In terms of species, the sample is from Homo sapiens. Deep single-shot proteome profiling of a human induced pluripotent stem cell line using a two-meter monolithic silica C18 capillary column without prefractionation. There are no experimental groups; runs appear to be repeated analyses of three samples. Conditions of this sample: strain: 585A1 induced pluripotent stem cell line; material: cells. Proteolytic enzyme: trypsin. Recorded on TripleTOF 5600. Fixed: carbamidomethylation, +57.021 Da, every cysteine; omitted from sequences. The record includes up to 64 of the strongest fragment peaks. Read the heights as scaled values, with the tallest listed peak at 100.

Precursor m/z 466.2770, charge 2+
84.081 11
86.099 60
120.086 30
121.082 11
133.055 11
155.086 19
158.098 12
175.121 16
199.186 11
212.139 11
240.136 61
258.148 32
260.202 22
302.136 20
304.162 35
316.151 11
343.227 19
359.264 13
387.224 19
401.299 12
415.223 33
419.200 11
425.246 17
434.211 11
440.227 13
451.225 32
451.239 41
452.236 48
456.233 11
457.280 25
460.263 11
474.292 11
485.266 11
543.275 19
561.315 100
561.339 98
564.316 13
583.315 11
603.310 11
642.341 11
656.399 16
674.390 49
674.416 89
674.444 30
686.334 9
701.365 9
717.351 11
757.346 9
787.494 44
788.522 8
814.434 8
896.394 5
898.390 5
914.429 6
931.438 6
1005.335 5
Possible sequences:
- GSLLSDVLK [high]
Modifications: none
Chemical formula: C41H74N10O14
Theoretical neutral mass: 930.5386 Da
Share of listed intensity explained: 43%
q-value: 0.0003
Taxon: Homo sapiens
Labelled peaks: 84.08: immonium K-NH3 | 86.10: immonium L/I | 240.14: b3-H2O | 258.15: b3 | 260.20: y2 | 302.14: internal-SDV | 316.15: internal-LSD | 359.26: y3 | 415.22: internal-LSDV | 457.28: p-H2O^2+ | 474.29: y4 | 561.32: y5 | 656.40: y6-H2O | 674.42: y6 | 787.49: y7